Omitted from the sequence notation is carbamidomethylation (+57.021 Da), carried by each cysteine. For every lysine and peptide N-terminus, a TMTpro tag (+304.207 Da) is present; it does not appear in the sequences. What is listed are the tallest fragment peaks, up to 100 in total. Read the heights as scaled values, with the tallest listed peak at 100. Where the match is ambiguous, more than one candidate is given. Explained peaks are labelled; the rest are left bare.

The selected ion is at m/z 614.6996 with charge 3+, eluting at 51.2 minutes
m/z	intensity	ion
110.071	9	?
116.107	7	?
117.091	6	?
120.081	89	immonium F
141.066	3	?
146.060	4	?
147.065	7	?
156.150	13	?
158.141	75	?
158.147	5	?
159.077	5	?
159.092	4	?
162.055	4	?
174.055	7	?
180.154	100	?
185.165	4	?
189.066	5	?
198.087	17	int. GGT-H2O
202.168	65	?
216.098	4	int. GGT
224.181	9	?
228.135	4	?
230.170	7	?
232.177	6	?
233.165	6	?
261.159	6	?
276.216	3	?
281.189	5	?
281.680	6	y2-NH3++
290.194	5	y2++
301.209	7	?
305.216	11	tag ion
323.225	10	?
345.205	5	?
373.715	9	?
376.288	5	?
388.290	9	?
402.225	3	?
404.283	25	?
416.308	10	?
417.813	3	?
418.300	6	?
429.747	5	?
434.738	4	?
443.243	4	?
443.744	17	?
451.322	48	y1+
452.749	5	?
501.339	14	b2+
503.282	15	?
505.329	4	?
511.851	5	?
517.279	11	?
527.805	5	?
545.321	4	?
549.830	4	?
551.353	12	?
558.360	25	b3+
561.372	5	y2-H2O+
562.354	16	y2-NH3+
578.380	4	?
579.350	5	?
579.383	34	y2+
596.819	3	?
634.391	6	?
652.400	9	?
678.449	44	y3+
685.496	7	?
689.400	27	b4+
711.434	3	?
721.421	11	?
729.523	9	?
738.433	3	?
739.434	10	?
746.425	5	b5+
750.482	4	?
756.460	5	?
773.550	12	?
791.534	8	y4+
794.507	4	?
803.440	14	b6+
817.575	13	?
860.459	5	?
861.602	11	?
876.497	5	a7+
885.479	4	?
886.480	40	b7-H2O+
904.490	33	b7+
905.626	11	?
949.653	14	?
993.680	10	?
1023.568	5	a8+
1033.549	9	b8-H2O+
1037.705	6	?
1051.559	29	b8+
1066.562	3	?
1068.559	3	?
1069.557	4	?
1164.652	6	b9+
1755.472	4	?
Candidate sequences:
1) PVGMGGTFIVQK 0.99
Mods: only the fixed ones
Chemical formula: C72[13C]14H142N16[15N]4O21S
Calculated mass: 1841.0730 Da
Intensity explained: 40%
Measured neutral mass: 1841.077 Da

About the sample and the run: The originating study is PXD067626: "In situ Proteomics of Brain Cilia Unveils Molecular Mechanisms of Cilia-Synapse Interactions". The biological material was derived from Mus musculus. Recorded for this sample: extract: streptavidin-enriched biotinylated proteins; fraction: fraction 1. The peptides result from digestion with trypsin. Ion dissociation was performed by HCD.